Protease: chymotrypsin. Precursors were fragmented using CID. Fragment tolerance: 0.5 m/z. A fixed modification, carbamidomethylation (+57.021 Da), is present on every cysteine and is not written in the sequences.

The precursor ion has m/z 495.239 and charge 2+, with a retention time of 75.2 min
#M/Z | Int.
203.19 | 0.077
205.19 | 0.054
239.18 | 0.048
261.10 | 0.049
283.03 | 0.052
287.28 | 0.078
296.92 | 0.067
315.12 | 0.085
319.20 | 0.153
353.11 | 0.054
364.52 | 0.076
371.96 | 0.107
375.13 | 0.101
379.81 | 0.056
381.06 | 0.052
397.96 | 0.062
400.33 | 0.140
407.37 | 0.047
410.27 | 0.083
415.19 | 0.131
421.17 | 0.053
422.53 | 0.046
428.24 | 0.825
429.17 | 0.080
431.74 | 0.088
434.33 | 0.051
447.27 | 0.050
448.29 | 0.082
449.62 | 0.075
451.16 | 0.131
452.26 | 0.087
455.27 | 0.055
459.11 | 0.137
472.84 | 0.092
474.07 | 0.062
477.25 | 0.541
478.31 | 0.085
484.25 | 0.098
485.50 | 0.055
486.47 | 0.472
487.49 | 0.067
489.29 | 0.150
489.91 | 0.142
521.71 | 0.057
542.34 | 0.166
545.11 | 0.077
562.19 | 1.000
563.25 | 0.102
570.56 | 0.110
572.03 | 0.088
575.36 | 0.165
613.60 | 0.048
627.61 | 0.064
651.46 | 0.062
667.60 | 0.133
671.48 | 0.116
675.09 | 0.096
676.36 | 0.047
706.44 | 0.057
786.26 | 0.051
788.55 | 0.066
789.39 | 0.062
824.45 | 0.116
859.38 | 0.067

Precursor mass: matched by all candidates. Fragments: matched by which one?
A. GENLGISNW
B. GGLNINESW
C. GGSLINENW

It's C: GGSLINENW.

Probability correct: 99%
Identified fragments:
| m/z | ion |
|---|---|
| 205.19 | y1 |
| 315.12 | b4 |
| 319.20 | y2 |
| 410.27 | b5-H2O |
| 428.24 | b5 |
| 429.17 | b5+i |
| 448.29 | y3 |
| 486.47 | precursor-H2O^2 |
| 542.34 | b6 |
| 562.19 | y4 |
| 563.25 | y4+i |
| 671.48 | b7 |
| 788.55 | y6 |